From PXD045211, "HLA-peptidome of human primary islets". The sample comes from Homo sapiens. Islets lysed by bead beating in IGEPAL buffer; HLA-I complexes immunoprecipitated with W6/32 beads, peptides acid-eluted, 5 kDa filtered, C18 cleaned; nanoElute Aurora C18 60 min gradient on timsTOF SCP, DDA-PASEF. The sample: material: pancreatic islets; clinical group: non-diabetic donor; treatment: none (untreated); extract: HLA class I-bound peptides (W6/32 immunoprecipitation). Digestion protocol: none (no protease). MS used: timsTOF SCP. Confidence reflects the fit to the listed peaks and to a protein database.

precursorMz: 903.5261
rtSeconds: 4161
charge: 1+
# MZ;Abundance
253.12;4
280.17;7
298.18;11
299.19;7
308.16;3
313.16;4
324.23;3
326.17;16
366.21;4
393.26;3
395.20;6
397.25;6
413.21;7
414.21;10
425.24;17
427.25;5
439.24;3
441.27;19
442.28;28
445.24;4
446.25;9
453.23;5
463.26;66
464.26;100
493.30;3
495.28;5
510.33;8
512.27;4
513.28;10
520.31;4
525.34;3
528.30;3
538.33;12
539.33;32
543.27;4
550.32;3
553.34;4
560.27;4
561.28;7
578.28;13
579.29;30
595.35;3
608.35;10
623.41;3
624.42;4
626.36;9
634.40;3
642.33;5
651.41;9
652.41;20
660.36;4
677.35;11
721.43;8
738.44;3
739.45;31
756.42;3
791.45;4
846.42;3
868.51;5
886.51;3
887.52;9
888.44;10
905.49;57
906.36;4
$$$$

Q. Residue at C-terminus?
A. It is phenylalanine (F).

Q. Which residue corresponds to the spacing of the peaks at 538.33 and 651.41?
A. Here the gap is 113.08, a match for leucine or isoleucine (L/I) with its residue mass of 113.08.

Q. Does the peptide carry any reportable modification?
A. The answer is no.

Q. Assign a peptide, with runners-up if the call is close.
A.
1. IIVDPLSF (0.99)

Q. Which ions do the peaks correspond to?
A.
* 253.12 = y2+
* 463.26 = y4+
* 578.28 = y5+
* 677.35 = y6+
* 441.27 = b4+
* 538.33 = b5+
* 651.41 = b6+
* 738.44 = b7+
* 445.24 = y4-H2O+
* 560.27 = y5-H2O+
* 520.31 = b5-H2O+
* 510.33 = a5+
* 623.41 = a6+
* 280.17 = internal PLS-H2O
* 298.18 = internal PLS
* 326.17 = internal DPL
* 425.24 = internal IVDP